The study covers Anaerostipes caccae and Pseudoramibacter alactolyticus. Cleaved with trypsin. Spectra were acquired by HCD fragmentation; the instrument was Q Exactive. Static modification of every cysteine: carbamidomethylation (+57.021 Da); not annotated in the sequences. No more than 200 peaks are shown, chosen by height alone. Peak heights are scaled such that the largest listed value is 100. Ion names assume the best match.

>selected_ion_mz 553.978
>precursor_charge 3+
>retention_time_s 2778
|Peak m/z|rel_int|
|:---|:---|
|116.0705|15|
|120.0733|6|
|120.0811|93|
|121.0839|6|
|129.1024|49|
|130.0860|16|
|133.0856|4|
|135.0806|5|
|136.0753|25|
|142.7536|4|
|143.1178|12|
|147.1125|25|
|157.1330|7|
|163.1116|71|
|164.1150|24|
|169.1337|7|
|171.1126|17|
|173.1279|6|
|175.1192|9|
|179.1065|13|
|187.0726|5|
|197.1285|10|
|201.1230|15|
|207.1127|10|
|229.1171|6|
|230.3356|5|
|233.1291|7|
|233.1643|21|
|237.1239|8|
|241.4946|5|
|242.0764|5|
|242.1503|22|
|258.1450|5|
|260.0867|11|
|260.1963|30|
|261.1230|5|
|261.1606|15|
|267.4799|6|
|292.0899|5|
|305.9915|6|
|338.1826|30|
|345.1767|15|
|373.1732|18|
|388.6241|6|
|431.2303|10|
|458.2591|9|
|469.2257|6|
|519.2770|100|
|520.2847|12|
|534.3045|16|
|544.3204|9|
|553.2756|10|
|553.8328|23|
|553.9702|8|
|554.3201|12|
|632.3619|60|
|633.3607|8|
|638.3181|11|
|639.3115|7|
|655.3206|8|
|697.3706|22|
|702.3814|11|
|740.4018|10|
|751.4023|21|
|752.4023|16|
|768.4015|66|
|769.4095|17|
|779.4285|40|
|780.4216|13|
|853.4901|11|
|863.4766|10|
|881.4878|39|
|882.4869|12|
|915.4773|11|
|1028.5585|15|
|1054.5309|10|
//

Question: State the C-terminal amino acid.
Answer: K, that is, lysine.

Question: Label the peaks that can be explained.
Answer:
m/z 147.1125: y1 +K
m/z 260.1963: y2 +I
m/z 519.2770: y5 +GSD
m/z 632.3619: y6 +I
m/z 779.4285: y7 +F
m/z 201.1230: b2 +IS
m/z 338.1826: b3 +H
m/z 534.3045: b5 +PV
m/z 697.3706: b6 +Y
m/z 768.4015: b7 +A
m/z 881.4878: b8 +L
m/z 1028.5585: b9 +F
m/z 129.1024: y1-18
m/z 130.0860: y1-17
m/z 863.4766: b8-18
m/z 173.1279: a2
m/z 853.4901: a8
m/z 143.1178: int(IG-28)
m/z 169.1337: int(PV-28)
m/z 171.1126: int(IG)
m/z 197.1285: int(PV)
m/z 229.1171: int(DI)
m/z 233.1643: int(LF-28)
m/z 242.0764: int(GSD-18)
m/z 258.1450: int(IGS)
m/z 260.0867: int(GSD)
m/z 261.1606: int(LF)
m/z 373.1732: int(IGSD)
m/z 431.2303: int(PVYA)
m/z 120.0811: imm F
m/z 136.0753: imm Y
m/z 121.0839: imm F M+1
m/z 520.2847: y5 M+1
m/z 633.3607: y6 M+1
m/z 769.4095: b7 M+1
m/z 882.4869: b8 M+1

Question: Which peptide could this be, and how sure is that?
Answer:
* ISHPVYALFIGSDIK	0.99

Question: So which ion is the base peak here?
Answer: The identity of the m/z 519.2770 peak is y5: the last 5 residues (GSDIK), charge 1+.

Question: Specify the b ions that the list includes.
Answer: b2, b3, b5, b6, b7, b8 and b9.

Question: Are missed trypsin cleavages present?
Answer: None present.